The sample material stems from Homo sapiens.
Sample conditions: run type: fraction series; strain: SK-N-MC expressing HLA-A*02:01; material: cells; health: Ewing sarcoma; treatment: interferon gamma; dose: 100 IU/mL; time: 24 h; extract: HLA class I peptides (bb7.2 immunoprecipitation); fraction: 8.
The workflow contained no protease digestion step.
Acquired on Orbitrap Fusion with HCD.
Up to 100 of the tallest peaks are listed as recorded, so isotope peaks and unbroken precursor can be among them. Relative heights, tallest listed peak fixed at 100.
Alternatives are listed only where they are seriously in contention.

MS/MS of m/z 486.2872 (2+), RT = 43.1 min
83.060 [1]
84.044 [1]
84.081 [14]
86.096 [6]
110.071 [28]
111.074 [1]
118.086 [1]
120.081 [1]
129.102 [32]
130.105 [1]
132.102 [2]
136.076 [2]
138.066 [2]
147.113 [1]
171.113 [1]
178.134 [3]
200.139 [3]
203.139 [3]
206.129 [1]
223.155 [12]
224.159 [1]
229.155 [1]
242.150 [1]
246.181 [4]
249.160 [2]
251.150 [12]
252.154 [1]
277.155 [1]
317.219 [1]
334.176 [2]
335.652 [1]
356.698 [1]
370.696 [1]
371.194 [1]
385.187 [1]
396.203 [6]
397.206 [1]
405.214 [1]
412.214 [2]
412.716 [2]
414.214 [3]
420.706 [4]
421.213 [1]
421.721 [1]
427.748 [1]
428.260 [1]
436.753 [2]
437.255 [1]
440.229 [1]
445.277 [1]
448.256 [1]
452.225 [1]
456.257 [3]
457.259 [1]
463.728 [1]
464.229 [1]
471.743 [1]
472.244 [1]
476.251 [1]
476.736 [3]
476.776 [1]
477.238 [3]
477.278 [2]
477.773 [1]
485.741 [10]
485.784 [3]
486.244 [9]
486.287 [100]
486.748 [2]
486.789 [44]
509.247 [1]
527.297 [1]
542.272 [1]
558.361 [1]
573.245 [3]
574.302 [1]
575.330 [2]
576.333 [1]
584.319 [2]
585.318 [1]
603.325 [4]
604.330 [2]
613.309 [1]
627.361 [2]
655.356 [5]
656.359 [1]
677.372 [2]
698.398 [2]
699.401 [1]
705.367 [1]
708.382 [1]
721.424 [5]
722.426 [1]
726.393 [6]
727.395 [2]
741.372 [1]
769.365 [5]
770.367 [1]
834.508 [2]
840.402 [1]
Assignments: 118.086 [y1 +V], 246.181 [y2 +K], 317.219 [y3 +A], 445.277 [y5 +GA], 558.361 [y6 +L], 721.424 [y7 +Y], 834.508 [y8 +L], 251.150 [b2 +HL], 414.214 [b3 +Y], 527.297 [b4 +L], 584.319 [b5 +G], 655.356 [b6 +A], 726.393 [b7 +A], 427.748 [b8^2 +K], 229.155 [y2-17], 396.203 [b3-18], 708.382 [b7-18], 223.155 [a2], 627.361 [a6], 698.398 [a7], 477.278 [p-18^2], 477.773 [p-17^2], 486.287 [p^2], 171.113 [int(LG)], 200.139 [int(AK)], 242.150 [int(LGA)], 249.160 [int(LY-28)], 277.155 [int(LY)], 334.176 [int(YLG)], 405.214 [int(YLGA)], 84.081 [imm. K-17], 86.096 [imm. L/I], 110.071 [imm. H], 136.076 [imm. Y], 111.074 [imm. H isotope], 224.159 [a2 isotope], 252.154 [b2 isotope], 397.206 [b3-18 isotope], 486.789 [p^2 isotope], 585.318 [b5 isotope], 656.359 [b6 isotope], 699.401 [a7 isotope], 722.426 [y7 isotope], 727.395 [b7 isotope]
Sequence: HLYLGAAKV
Confidence: high
Not ruled out: n/a
PTMs: none
Chemical formula: C46H74N12O11
Calculated mass: 970.5600 Da
Precursor error: -0.2 ppm
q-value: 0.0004